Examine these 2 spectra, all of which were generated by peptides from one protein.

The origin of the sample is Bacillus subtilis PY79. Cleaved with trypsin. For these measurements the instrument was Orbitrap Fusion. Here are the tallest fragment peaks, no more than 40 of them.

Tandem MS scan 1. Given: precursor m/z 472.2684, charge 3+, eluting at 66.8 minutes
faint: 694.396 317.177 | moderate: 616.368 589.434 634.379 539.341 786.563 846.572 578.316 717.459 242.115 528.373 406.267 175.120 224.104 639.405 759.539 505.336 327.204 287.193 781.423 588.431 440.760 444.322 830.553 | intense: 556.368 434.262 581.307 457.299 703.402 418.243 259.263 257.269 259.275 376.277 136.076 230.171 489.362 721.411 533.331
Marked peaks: 175.120: y1+ +R, 418.243: y4+ +GSV, 581.307: y5+ +Y, 694.396: y6+ +L, 781.423: y7+ +S, 287.193: b1+ +(+229.16)-G, 434.262: b2+ +F, 533.331: b3+ +V, 634.379: b4+ +T, 721.411: b5+ +S, 616.368: b4-H2O+, 703.402: b5-H2O+, 406.267: a2+, 505.336: a3+, 136.076: immonium Y, 230.171: whole tag
Possible peptides:
- (+229.16)-GFVTSLYGSVR 99%

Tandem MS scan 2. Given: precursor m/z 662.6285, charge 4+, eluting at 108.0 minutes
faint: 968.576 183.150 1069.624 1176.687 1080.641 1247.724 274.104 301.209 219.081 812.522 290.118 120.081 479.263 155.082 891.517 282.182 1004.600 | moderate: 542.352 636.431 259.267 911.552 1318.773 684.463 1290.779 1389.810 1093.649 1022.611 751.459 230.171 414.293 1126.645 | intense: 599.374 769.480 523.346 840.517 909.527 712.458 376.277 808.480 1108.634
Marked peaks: 376.277: y1+ +K(+229.16), 523.346: y2+ +F, 636.431: y3+ +L, 751.459: y4+ +D, 808.480: y5+ +G, 909.527: y6+ +T, 1022.611: y7+ +L, 1093.649: y8+ +A, 301.209: b1+ +(+229.16)-A, 414.293: b2+ +L, 542.352: b3+ +Q, 599.374: b4+ +G, 712.458: b5+ +I, 769.480: b6+ +G, 840.517: b7+ +A, 911.552: b8+ +A, 968.576: b9+ +G, 1069.624: b10+ +T, 1126.645: b11+ +G, 891.517: y6-H2O+, 1004.600: y7-H2O+, 1176.687: y9-CH4SO+, 1247.724: y10-CH4SO+, 1108.634: b11-H2O+, 1318.773: b13-H2O+, 1389.810: b14-H2O+, 684.463: a5+, 812.522: a7+, 155.082: int. GP, 219.081: int. AM(+15.99), 274.104: int. TGD, 282.182: int. PIA, 290.118: int. AM(+15.99)A, 120.081: immonium F, 230.171: whole tag
Possible peptides:
- (+229.16)-ALQGIGAAGTGPIAM(+15.99)ALTGDLFK(+229.16) 99%

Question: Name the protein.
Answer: Uncharacterized MFS-type transporter YitG (yitG, Q796Q1).

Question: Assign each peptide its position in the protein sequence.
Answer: ALQGIGAAGTGPIAMALTGDLFK (111-133), GFVTSLYGSVR (343-353).

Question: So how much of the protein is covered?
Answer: A total of 34 of 422 residues (8%).